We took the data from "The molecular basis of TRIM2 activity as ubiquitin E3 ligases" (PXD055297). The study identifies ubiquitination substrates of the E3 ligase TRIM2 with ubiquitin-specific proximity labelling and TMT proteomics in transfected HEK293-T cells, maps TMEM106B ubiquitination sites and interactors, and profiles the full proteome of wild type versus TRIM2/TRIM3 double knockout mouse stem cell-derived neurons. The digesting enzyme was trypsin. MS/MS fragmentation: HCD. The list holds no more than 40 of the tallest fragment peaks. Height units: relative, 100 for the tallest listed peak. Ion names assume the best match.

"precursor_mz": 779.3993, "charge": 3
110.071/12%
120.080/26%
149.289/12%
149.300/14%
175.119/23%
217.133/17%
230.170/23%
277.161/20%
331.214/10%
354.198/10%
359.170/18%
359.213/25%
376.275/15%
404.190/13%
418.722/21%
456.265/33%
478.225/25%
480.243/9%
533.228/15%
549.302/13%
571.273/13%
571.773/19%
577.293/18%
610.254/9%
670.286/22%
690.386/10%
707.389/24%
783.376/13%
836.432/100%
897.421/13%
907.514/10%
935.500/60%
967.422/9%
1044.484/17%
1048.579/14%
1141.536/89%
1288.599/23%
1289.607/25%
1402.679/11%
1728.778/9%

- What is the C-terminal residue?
  R, that is, arginine.

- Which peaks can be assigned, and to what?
  * 175.119 = y1 +R
* 404.190 = y3 +ND
* 533.228 = y4 +E
* 670.286 = y5 +H
* 783.376 = y6 +I
* 897.421 = y7 +N
* 1044.484 = y8 +F
* 1141.536 = y9 +P
* 571.273 = y9²⁺
* 1288.599 = y10 +F
* 359.213 = b1 +(tmt)-E
* 456.265 = b2 +P
* 707.389 = b5 +PPG
* 836.432 = b6 +E
* 935.500 = b7 +V
* 1048.579 = b8 +I
* 331.214 = a1
* 359.170 = internal PFN
* 480.243 = internal PPGEV
* 577.293 = internal PPPGEV
* 110.071 = imm(H)
* 120.080 = imm(F)
* 230.170 = tag ion
* 1289.607 = y10+i

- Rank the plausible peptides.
  (tmt)-EPPPGEVIFPFNIHENDR (99%)

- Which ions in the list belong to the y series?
  y1, y3, y4, y5, y6, y7, y8, y9 and y10.